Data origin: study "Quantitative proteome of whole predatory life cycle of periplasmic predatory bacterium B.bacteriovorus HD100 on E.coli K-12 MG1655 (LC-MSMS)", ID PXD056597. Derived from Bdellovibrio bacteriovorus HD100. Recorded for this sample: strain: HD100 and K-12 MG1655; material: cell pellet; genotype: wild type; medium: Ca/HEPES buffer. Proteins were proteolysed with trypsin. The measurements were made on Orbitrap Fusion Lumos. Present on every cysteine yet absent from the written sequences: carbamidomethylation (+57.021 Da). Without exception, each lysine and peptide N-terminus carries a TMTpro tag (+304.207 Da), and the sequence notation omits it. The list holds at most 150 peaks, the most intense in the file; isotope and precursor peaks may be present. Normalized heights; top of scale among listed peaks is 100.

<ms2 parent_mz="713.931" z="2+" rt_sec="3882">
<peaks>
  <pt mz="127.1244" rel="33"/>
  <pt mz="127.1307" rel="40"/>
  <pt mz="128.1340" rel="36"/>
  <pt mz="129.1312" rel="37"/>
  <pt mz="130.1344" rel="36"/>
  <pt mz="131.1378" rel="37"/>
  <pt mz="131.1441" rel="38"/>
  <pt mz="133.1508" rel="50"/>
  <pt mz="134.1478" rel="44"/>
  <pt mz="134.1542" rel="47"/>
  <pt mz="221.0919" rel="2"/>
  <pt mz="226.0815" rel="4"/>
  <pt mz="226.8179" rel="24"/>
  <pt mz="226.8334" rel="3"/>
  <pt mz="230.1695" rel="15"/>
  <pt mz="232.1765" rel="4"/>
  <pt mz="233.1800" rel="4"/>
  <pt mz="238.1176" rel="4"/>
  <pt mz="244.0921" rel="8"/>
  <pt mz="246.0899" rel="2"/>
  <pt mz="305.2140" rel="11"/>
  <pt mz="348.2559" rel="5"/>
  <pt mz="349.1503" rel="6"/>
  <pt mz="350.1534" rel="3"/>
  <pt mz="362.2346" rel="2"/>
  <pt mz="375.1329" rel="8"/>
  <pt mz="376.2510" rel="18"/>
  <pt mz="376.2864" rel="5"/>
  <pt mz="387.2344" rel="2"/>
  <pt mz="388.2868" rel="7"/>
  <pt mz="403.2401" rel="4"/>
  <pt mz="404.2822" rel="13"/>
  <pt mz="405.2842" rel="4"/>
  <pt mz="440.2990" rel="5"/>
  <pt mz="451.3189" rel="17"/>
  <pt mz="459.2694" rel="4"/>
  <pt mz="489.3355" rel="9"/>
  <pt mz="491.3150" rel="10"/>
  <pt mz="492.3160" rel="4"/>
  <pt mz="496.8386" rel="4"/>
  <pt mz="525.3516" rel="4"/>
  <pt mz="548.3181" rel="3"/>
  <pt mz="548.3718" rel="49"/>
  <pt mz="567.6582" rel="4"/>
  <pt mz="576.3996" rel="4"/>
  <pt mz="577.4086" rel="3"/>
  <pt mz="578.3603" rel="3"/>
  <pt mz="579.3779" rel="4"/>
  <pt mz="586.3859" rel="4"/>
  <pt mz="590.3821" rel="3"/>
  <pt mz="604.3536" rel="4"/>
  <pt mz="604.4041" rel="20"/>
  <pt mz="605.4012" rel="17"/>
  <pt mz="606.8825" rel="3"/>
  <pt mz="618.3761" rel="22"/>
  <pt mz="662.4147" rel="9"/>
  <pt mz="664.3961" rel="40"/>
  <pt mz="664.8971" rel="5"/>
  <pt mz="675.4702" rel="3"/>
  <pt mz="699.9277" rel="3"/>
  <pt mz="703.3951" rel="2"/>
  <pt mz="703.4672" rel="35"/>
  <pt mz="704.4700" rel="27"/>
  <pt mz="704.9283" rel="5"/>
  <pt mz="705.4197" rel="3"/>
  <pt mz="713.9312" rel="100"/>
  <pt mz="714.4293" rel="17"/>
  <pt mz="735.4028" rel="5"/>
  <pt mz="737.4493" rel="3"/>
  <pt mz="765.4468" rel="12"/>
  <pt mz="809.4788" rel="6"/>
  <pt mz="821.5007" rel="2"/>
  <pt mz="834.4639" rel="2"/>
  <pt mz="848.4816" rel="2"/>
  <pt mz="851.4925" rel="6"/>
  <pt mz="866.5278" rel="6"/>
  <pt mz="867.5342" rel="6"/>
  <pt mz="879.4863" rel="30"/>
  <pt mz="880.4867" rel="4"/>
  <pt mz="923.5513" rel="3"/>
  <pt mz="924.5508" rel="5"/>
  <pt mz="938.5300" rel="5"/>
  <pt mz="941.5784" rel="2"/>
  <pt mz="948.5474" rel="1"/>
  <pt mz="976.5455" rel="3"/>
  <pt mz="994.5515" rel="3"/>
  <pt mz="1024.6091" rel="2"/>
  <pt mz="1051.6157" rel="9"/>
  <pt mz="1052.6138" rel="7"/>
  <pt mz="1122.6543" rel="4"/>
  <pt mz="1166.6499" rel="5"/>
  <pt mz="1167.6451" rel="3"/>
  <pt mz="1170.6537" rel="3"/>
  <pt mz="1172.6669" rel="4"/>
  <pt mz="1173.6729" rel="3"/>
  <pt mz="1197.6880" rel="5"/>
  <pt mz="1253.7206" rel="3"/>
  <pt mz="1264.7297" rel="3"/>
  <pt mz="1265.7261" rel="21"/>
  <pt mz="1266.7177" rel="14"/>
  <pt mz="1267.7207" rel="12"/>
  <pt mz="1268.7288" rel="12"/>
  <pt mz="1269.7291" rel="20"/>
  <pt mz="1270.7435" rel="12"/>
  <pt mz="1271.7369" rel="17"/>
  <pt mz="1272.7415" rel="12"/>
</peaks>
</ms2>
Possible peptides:
  ALEFNPK (99%)
Modifications: only the fixed ones | Chemical formula: C54[13C]14H109N11[15N]4O17 | Theoretical neutral mass: 1425.8477 Da | Share of listed intensity explained: 59% | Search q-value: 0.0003 | Residues whose order the peaks leave open: none
Matched peaks: 127.1244 [tag reporter]; 127.1307 [tag reporter]; 128.1340 [tag reporter]; 129.1312 [tag reporter]; 130.1344 [tag reporter]; 131.1378 [tag reporter]; 131.1441 [tag reporter]; 133.1508 [tag reporter]; 134.1478 [tag reporter]; 134.1542 [tag reporter]; 305.2140 [tag ion]; 348.2559 [a1]; 376.2510 [b1]; 451.3189 [y1]; 489.3355 [b2]; 548.3718 [y2]; 590.3821 [a3]; 618.3761 [b3]; 662.4147 [y3]; 704.9283 [precursor-H2O++]; 705.4197 [precursor-NH3++]; 713.9312 [precursor++]; 714.4293 [precursor++ 13C]; 737.4493 [a4]; 765.4468 [b4]; 809.4788 [y4]; 851.4925 [a5]; 879.4863 [b5]; 880.4867 [b5 13C]; 938.5300 [y5]; 948.5474 [a6]; 976.5455 [b6]; 1051.6157 [y6]; 1052.6138 [y6 13C]